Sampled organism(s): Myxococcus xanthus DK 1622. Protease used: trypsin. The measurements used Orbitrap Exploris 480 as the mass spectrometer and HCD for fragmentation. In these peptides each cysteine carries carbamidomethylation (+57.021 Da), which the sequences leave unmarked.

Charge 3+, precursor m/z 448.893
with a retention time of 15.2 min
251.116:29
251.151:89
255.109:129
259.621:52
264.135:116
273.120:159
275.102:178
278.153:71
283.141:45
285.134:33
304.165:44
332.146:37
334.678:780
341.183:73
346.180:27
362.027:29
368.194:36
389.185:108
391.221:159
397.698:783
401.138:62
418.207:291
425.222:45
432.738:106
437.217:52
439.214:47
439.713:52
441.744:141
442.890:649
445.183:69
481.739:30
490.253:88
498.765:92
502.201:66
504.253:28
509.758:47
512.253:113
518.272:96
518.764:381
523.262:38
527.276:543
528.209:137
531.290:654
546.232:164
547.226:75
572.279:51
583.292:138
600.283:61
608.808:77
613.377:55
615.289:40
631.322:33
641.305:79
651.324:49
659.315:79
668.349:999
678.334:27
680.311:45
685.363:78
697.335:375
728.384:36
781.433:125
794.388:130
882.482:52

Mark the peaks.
{"y2": 304.165, "y3": 418.207, "y4": 531.290, "y5": 668.349, "y5²⁺": 334.678, "y6": 781.433, "y6²⁺": 391.221, "y7": 882.482, "y7²⁺": 441.744, "y8²⁺": 498.765, "y9²⁺": 527.276, "y10²⁺": 608.808, "y5-NH3": 651.324, "y7-H2O²⁺": 432.738, "y8-NH3²⁺": 490.253, "y9-H2O²⁺": 518.272, "y9-NH3²⁺": 518.764, "b2-NH3": 275.102, "b4-H2O": 445.183, "b5-H2O": 546.232, "b6-H2O": 659.315, "b9-H2O²⁺": 512.253, "a2": 264.135, "prec-H2O³⁺": 442.890, "int(IH)": 251.151, "int(GNT-H2O)": 255.109, "int(GNT)": 273.120}

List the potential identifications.
QYGNTIHLNER
ID confidence: very strong, 99%

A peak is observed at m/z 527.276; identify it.
The annotation at m/z 527.276 is y9²⁺, which stands for the last 9 residues (GNTIHLNER), charge 2+.

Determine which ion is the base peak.
m/z 668.349 corresponds to y5, i.e. the last 5 residues (HLNER), charge 1+.

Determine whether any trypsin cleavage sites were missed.
It has none.

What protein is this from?
Propionyl-CoA carboxylase, alpha subunit (pccA, Q1DDA2), residues 219 to 229.